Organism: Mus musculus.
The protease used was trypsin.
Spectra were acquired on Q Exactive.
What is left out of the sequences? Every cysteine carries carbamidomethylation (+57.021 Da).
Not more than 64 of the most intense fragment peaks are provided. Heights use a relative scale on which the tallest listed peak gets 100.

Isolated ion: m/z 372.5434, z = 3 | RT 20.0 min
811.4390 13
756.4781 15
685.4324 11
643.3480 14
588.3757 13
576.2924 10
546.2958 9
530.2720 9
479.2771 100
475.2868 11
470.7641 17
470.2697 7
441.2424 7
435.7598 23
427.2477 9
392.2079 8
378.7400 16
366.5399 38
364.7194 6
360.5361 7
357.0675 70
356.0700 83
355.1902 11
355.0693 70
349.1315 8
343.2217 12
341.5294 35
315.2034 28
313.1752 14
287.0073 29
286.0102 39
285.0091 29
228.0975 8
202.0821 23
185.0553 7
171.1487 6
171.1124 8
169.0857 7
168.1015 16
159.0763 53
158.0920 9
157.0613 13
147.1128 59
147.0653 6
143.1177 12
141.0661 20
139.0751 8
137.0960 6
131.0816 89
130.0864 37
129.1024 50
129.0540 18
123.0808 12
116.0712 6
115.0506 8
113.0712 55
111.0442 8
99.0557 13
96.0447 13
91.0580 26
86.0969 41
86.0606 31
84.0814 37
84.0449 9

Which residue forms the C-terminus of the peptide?
Lysine, written K.

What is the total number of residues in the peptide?
The peptide has 11 residues.

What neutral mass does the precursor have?
Applying (m/z − 1.00728) × 3 yields 1114.608 Da.

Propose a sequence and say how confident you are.
GTSNATRIPAK
Confidence: 99%

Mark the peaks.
{"imm(K-NH3)": 84.0814, "imm(L/I)": 86.0969, "y1-H2O": 129.1024, "y1-NH3": 130.0864, "a2": 131.0816, "b2-H2O": 141.0661, "y1": 147.1128, "b2": 159.0763, "b3-H2O": 228.0975, "y3": 315.2034, "y6++": 343.2217, "p-H2O+++": 366.5399, "y7++": 378.7400, "b8-H2O++": 392.2079, "y8-NH3++": 427.2477, "y8++": 435.7598, "y9-H2O++": 470.2697, "y9-NH3++": 470.7641, "y9++": 479.2771, "y6": 685.4324, "y7": 756.4781}

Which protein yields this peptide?
Microtubule-associated protein tau (Mapt, P10637), residues 456 to 466.

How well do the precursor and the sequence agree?
Error -1.0 ppm vs. calculated m/z 372.5438.

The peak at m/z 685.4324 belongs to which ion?
For m/z 685.4324, the assignment is y6: the last 6 residues (TRIPAK), charge 1+.

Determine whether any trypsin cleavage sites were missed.
1 missed: after R7.